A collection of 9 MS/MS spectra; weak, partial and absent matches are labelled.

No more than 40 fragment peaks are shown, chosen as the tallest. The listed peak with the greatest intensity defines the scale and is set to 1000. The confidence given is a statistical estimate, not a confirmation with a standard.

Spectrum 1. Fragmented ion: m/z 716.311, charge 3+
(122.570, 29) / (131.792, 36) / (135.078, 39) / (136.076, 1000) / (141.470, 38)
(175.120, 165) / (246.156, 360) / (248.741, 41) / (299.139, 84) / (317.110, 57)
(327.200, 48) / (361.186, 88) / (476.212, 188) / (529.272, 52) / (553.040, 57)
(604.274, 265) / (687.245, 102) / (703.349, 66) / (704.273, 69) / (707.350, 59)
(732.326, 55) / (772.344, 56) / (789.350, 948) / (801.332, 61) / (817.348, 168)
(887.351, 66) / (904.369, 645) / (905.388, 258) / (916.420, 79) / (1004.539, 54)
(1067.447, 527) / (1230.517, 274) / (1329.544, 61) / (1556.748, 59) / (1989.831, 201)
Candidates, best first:
- SDNLC[Carbamidomethyl]GGIVYYDGQQDDAR with an M+1 precursor 99%
Interpreted peaks:
ion	m/z
Imm-Y	136.076
y7	789.350
y8	904.369
y9	1067.447
y2	246.156
y10	1230.517
y5	604.274
y4	476.212
b8	817.348
y1	175.120
b7-NH3	687.245
y3	361.186
b9	916.420
b7	704.273
y8-NH3	887.351
y11	1329.544
b3	317.110
y6	732.326

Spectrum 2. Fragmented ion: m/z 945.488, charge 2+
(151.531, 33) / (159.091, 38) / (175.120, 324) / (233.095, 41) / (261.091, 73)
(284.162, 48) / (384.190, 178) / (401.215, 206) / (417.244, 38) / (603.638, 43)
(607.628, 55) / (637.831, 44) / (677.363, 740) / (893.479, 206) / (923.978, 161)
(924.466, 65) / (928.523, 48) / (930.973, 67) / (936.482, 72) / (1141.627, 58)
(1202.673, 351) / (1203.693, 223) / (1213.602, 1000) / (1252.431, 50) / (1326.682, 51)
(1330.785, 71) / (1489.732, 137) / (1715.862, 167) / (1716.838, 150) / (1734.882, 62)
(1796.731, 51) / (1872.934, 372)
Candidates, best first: unknown

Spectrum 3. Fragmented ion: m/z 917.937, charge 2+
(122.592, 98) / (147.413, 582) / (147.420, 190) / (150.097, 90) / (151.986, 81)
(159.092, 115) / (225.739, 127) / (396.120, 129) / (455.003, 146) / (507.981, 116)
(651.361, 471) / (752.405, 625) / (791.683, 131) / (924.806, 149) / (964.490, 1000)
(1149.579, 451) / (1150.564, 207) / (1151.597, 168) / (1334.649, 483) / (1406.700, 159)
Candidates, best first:
- WGAGGAGGAGGAPDTPHEIR with an M+1 precursor 90%
Interpreted peaks:
ion	m/z
y8	964.490
y6	752.405
y14	1334.649
y5	651.361
y11	1149.579
Imm-W	159.092

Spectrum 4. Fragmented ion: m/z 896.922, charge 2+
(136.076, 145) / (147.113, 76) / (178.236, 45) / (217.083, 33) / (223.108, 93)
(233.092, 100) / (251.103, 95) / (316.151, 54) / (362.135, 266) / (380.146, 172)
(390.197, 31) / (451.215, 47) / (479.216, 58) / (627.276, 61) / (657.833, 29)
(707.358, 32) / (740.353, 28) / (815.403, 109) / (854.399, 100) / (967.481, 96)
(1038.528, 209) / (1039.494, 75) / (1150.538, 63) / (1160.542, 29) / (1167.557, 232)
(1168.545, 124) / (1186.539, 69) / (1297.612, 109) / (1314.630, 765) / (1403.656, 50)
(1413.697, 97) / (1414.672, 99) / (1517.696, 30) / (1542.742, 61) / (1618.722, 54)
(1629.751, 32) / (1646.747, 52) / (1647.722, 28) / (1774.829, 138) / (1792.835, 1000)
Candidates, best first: no peptide assigned

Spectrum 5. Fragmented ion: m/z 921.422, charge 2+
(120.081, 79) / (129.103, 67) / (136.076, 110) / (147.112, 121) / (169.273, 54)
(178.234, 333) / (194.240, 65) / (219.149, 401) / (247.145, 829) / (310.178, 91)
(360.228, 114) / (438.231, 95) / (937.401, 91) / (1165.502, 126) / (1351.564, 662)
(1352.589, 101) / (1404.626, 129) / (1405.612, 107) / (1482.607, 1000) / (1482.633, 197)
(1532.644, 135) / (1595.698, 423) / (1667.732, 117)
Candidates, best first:
- VFIMGEEVAQYDGAYK + a sodium ion in place of a proton (+21.982 Da) (site open) 90%
Interpreted peaks:
ion	m/z
y13	1482.607
b2	247.145
y12	1351.564
y14	1595.698
a2	219.149
b14	1532.644
b12	1404.626
y10	1165.502
y1	147.112
b3	360.228
Imm-Y	136.076
y4	438.231
y2	310.178
y8	937.401
Imm-F	120.081
y1-H2O	129.103

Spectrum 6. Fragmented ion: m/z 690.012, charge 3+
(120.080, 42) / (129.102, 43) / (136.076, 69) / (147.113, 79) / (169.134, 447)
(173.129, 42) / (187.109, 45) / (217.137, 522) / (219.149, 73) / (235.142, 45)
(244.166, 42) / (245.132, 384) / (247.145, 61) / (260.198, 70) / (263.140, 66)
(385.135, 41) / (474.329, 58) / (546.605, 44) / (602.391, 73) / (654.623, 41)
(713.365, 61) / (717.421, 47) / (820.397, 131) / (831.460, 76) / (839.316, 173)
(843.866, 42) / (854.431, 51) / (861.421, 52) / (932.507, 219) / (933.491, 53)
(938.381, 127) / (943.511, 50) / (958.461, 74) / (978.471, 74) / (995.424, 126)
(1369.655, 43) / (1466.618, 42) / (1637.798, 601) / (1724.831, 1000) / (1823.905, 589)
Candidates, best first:
- LMVSPDGDVTVTNDGATILK, carrying a sodium ion in place of a proton (+21.982 Da) at an undetermined site 90%
Interpreted peaks:
ion	m/z
y17	1724.831
y16	1637.798
y18	1823.905
a2	217.137
b2	245.132
y9	932.507
y1	147.113
y8	831.460
y6	602.391
y2	260.198
y14++	713.365
y4	474.329
y7	717.421
int VS	187.109
y1-H2O	129.102

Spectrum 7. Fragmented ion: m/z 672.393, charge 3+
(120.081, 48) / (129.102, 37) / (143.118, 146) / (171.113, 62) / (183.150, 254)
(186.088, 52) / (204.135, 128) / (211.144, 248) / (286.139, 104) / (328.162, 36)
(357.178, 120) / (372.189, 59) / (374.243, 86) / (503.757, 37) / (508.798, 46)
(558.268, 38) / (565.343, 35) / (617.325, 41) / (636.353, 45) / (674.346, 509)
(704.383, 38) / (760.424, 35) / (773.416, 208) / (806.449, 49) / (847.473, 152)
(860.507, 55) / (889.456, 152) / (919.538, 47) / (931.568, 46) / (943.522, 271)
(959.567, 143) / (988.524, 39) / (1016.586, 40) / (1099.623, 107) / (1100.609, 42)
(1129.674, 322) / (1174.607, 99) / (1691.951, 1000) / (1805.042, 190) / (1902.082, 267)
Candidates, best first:
- LPIPRPGEVLGLVGQN[Deamidated]GIGK 98%
Interpreted peaks:
ion	m/z
y17	1691.951
y7	674.346
b11	1129.674
y10	943.522
y19	1902.082
a2	183.150
b2	211.144
y8	773.416
y18	1805.042
int LG-CO	143.118
b9	959.567
y2	204.135
int GEV	286.139
y4	374.243
int LG	171.113
b8	860.507
int GQ	186.088
a9	931.568
y6	617.325
y1-H2O	129.102
b11++	565.343

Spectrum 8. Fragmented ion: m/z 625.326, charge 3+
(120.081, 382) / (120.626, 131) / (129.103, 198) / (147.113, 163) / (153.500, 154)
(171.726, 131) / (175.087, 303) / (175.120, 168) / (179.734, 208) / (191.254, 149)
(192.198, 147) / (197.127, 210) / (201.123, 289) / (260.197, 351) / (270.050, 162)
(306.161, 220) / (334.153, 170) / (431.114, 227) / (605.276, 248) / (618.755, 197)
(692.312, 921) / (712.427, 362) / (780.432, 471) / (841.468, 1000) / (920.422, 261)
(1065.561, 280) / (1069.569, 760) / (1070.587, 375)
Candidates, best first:
- KLLDLEELDLSDN[Deamidated]DIK 95%
Interpreted peaks:
ion	m/z
b7	841.468
y6	692.312
b9	1069.569
b6	712.427
y2	260.197
int LS	201.123
y8	920.422
y5	605.276
y1-H2O	129.103
y1	147.113

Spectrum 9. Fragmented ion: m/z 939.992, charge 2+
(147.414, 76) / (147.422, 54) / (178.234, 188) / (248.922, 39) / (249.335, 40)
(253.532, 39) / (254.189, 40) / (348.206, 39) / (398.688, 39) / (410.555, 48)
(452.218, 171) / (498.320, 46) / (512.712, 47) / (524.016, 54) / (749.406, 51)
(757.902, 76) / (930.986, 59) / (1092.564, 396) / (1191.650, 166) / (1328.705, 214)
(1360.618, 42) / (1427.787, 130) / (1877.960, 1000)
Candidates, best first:
- APIRPDLVN[Deamidated]DVHVSMSK 55%
- anything else 45%
Interpreted peaks:
ion	m/z
b10	1092.564
b12	1328.705
y4	452.218
b11	1191.650
b13	1427.787
b14++	757.902
prec-H2O++	930.986
a3	254.189

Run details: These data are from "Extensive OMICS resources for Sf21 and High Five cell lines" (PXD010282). The study's record names Spodoptera frugiperda and Trichoplusia ni. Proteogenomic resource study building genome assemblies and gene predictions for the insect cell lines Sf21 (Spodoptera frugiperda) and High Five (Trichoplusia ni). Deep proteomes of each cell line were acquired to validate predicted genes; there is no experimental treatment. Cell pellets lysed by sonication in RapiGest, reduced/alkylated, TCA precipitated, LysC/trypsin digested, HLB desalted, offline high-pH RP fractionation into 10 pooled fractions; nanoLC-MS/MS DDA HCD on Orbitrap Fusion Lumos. The protein sample was treated with trypsin for digestion. Peaks come from MaxQuant's processed lists, in which most multiply charged fragments are given as 1+.